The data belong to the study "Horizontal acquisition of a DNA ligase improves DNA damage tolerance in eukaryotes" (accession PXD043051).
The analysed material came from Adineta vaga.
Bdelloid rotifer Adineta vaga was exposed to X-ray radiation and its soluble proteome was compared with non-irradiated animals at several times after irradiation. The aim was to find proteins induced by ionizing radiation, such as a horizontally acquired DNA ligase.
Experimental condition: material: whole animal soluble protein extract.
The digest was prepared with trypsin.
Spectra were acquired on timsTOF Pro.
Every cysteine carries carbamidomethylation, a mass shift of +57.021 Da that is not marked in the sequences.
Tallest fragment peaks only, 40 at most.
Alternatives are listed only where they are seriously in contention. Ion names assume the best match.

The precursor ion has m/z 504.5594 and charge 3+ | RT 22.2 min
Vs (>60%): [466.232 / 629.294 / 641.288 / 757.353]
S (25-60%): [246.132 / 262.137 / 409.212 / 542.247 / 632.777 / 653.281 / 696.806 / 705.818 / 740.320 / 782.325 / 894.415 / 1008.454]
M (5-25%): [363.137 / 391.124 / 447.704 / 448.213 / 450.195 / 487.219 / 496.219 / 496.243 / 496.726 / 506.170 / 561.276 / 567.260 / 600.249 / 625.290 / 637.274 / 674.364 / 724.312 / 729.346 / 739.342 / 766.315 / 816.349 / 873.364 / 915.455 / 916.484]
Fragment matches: 262.137 is y2, 363.137 is a3, 391.124 is b3, 409.212 is y3, 447.704 is y7++, 448.213 is y4-H2O, 466.232 is y4, 496.219 is y8-NH3++, 561.276 is y9++, 600.249 is b5-H2O, 629.294 is y5, 632.777 is y10-NH3++, 641.288 is y10++, 696.806 is y11-H2O++, 705.818 is y11++, 739.342 is y6-H2O, 740.320 is y6-NH3, 757.353 is y6, 894.415 is y7, 1008.454 is y8
Peptide: TECINHQYGFDK [99%]
Elemental formula: C65H94N18O22S
Theoretical neutral mass: 1510.6511 Da
Mass error: +3.5 ppm
Share of listed intensity explained: 64%
Backbone bonds with an ion: 10 of 11
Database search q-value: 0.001
Measured neutral mass: 1510.656 Da
Stretches of unproven order: D11-K12